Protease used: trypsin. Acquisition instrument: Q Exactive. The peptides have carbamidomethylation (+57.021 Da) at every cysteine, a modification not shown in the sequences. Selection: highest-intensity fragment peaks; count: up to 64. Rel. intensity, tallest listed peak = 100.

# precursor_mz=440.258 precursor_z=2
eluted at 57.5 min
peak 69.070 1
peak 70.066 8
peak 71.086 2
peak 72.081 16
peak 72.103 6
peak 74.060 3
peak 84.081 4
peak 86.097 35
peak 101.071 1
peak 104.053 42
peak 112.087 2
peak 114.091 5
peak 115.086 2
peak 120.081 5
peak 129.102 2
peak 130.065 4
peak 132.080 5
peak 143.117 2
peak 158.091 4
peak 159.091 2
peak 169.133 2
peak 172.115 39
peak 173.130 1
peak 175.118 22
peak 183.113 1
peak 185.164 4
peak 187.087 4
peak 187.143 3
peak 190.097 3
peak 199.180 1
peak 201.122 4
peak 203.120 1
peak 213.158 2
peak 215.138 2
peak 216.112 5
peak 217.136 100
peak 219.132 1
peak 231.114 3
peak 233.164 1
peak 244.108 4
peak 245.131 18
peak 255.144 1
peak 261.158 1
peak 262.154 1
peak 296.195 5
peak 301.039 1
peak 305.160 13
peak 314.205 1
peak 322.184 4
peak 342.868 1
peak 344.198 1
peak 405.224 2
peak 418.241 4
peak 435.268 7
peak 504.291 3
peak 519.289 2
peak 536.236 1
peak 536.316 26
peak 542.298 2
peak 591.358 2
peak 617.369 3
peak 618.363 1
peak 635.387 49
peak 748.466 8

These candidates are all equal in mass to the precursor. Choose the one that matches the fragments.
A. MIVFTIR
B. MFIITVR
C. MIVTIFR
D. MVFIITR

C, which is MIVTIFR. Count of matched b and y ions: 6 for A, 2 for B, 8 for C and 3 for D.

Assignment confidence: very high
Fragment assignments: {"175.12": "y1", "322.18": "y2", "435.27": "y3", "536.32": "y4", "635.39": "y5", "748.47": "y6", "245.13": "b2", "344.20": "b3", "158.09": "y1-NH3", "305.16": "y2-NH3", "418.24": "y3-NH3", "519.29": "y4-NH3", "617.37": "y5-H2O", "618.36": "y5-NH3", "217.14": "a2", "183.11": "int(VT-H2O)", "185.16": "int(IV-CO)", "187.14": "int(TI-CO)", "201.12": "int(VT)", "213.16": "int(IV)", "215.14": "int(TI)", "233.16": "int(IF-CO)", "261.16": "int(IF)", "296.20": "int(IVT-H2O)", "314.21": "int(IVT)", "72.08": "V immonium", "74.06": "T immonium", "86.10": "L/I immonium", "104.05": "M immonium", "112.09": "R-NH3 immonium", "120.08": "F immonium"}